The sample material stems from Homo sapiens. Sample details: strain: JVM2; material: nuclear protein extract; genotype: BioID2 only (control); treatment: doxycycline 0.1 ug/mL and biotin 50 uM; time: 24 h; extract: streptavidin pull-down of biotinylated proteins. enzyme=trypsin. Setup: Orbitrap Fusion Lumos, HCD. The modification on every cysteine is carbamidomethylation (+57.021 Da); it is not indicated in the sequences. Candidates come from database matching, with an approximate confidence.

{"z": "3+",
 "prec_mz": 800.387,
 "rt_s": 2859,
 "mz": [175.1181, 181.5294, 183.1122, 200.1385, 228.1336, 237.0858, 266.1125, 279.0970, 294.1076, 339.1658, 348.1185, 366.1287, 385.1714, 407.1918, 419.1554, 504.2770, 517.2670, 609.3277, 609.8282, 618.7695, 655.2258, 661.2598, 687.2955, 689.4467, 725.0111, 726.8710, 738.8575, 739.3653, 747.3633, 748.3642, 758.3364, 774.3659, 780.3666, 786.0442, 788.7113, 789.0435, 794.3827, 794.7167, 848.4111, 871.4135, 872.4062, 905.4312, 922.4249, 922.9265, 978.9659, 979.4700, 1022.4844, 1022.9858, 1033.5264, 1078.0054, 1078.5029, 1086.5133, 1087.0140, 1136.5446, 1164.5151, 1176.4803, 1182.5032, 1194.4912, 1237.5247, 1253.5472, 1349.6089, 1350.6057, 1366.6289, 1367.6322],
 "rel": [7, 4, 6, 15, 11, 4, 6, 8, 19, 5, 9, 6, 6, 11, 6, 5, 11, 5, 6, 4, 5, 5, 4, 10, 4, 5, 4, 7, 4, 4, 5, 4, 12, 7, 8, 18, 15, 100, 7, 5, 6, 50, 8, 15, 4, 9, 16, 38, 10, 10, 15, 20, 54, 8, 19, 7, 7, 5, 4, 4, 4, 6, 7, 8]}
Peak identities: 175.1181: y1, 504.2770: y4, 747.3633: y6, 848.4111: y7, 905.4312: y8, 1033.5264: y9, 517.2670: y9^2, 609.3277: y11^2, 922.4249: y16^2, 978.9659: y17^2, 1022.4844: y18^2, 1086.5133: y19^2, 228.1336: b2, 1182.5032: b10, 1253.5472: b11, 1366.6289: b12, 1078.0054: y19-NH3^2, 339.1658: b3-NH3, 1349.6089: b12-NH3, 738.8575: b13-H2O^2, 200.1385: a2, 794.3827: p-H2O^3, 794.7167: p-NH3^3, 237.0858: VD(+21.98) internal, 348.1185: EVD(+21.98)-H2O internal, 366.1287: EVD(+21.98) internal, 609.8282: y11^2 M+1, 922.9265: y16^2 M+1, 979.4700: y17^2 M+1, 1022.9858: y18^2 M+1, 1078.5029: y19-NH3^2 M+1, 1350.6057: b12-NH3 M+1, 1367.6322: b12 M+1
Peptide call: QVQSLTCEVDALKGTNESLER + a sodium ion in place of a proton (+21.982 Da) (site open) (90%)
From protein: Vimentin (VIM, P08670) | Protein's organism: Homo sapiens | Observed mass: 2398.139 Da